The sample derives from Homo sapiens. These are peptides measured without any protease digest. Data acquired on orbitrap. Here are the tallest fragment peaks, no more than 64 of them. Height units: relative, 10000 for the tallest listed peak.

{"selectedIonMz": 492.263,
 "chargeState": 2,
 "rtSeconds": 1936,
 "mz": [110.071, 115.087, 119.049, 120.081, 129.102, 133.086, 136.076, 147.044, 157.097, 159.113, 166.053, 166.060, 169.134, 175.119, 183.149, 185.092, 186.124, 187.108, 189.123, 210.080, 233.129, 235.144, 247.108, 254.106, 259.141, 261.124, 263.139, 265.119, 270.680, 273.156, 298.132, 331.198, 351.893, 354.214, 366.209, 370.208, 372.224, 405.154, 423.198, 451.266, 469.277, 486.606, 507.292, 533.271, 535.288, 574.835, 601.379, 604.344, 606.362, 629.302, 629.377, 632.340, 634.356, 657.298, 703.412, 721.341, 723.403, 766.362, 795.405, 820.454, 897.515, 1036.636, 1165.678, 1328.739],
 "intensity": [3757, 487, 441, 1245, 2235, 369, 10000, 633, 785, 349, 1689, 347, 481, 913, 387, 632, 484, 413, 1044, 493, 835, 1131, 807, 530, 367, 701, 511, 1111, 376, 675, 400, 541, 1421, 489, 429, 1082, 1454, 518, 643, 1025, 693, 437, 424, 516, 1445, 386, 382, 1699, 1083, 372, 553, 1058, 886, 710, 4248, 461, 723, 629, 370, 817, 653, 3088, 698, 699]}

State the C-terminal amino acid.
Alanine (A).

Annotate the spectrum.
189.12 -> y2, 723.40 -> y7, 820.45 -> y8, 261.12 -> b2, 533.27 -> b5, 632.34 -> b6, 795.41 -> b7, 233.13 -> a2, 604.34 -> a6, 273.16 -> internal-SGK, 370.21 -> internal-PSGK, 372.22 -> internal-SGKV, 469.28 -> internal-PSGKV, 136.08 -> imm(Y)

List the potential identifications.
YPSGKVYVA (prob. 99%)

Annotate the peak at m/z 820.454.
You are looking at y8 at m/z 820.454, which corresponds to the last 8 residues (PSGKVYVA), charge 1+.

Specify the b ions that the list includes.
b2, b5, b6 and b7.

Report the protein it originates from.
Obscurin-like protein 1 (OBSL1, O75147), residues 901 to 909.

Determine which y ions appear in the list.
y2, y7 and y8.